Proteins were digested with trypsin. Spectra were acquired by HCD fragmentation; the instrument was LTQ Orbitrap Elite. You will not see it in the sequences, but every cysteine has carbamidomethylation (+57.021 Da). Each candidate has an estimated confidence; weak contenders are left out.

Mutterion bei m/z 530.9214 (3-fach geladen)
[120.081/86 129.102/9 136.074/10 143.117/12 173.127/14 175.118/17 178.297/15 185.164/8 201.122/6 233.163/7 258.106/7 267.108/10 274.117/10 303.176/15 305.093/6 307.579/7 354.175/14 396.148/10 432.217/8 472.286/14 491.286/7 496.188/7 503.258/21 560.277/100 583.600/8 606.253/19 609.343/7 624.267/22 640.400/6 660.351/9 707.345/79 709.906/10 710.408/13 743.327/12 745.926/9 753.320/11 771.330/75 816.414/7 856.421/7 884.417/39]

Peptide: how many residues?
13 residues.

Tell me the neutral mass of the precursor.
Neutral mass: 1589.742 Da; formula: (m/z − 1.00728) × 3.

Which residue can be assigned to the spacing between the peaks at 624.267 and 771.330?
With a residue mass of 147.068, phenylalanine (F) matches the gap of 147.063.

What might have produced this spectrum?
EHELDFLFGAEQR, secure

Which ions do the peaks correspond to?
y5 560.277
imm(F) 120.081
y6 707.345
b6 771.330
b7 884.417
b5 624.267
y4 503.258
b5-H2O 606.253
y1 175.118
y2 303.176
y6²⁺ 354.175
b6-H2O 753.320
b3 396.148
b2 267.108
y3 432.217
a7 856.421
EQ internal 258.106

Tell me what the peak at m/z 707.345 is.
Ion: y6. m/z: 707.345. Corresponds to the last 6 residues (FGAEQR), charge 1+.